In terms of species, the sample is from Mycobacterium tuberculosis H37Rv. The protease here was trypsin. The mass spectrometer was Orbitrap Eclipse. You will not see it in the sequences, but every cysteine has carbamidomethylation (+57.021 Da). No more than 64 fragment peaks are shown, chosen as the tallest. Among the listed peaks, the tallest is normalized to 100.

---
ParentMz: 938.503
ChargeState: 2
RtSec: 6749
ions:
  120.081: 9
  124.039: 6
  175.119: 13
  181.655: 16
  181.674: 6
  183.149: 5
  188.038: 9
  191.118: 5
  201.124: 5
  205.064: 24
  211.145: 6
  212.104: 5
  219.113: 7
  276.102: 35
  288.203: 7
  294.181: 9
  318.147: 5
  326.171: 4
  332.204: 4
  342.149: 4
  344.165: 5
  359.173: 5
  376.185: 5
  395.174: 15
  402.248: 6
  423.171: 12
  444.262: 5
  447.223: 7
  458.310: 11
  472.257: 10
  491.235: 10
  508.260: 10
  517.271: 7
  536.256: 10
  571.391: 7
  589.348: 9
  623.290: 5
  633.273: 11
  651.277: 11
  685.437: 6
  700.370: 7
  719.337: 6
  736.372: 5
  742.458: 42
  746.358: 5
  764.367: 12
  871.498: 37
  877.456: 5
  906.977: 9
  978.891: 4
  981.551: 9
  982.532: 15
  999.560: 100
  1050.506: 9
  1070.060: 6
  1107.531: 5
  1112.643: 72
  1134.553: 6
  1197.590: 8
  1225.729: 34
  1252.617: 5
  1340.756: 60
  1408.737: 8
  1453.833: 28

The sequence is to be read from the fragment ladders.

The precursor ion at m/z 938.503 carries charge 2+, so its neutral mass is 1874.991 Da.

y-ion ladder, read starting at the C-terminus, from H2O plus a proton (19.018):
y1 175.119: +156.101 = R
y2 288.203: +113.084 = L/I
y4 458.310: +170.107 = possibly A + V, or G + L/I (order not shown)
y5 571.391: +113.081 = L/I
y6 685.437: +114.046 = N
y7 742.458: +57.021 = G
y8 871.498: +129.040 = E
y9 999.560: +128.062 = Q
y10 1112.643: +113.083 = L/I
y11 1225.729: +113.086 = L/I
y12 1340.756: +115.027 = D
y13 1453.833: +113.077 = L/I
What remains between the final y ion and the whole peptide (MH+)? 422.17 = a gap, not read here

b series, read from the N-terminus, starting from a proton (1.007):
b2 205.064: +204.057 = possibly G + M(+15.99) (order not shown)
b3 276.102: +71.038 = A
b4 423.171: +147.069 = F
b5 536.256: +113.085 = L/I
b6 651.277: +115.021 = D
b7 764.367: +113.090 = L/I
b8 877.456: +113.089 = L/I
b10 1134.553: +257.097 = possibly A + W, or C(+57.02) + P, or E + Q (order not shown)

So far the sequence reads {204.057}AFLDLLQEGNL{170.107}LR, with masses in place of the unread parts. I and L are not distinguished.

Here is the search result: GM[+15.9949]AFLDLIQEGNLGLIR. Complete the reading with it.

GM[+15.9949] accounts for the 204.057 gap (calc. 204.057).
GL accounts for the 170.107 gap (calc. 170.106).
Total: 1874.992 Da calculated, 1874.991 Da from the precursor.

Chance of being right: 99%
What each peak is: y9 at 999.560, y10 at 1112.643, y12 at 1340.756, y7 at 742.458, y8 at 871.498, b3 at 276.102, y11 at 1225.729, y13 at 1453.833, b2 at 205.064, a4 at 395.174, y9-NH3 at 982.532, y1 at 175.119, b4 at 423.171, b7 at 764.367, b6 at 651.277, b6-H2O at 633.273, y4 at 458.310, b5 at 536.256, b5-CH4SO at 472.257, a5 at 508.260, y9-H2O at 981.551, immonium F at 120.081, int. AFLD at 447.223, y5 at 571.391, y2 at 288.203, b7-CH4SO at 700.370, int. AF at 219.113, b10 at 1134.553, y6 at 685.437, b7-H2O at 746.358, int. FLD at 376.185, b3-CH4SO at 212.104, a7 at 736.372, int. AF-CO at 191.118, b8 at 877.456, b4-CH4SO at 359.173, a6 at 623.290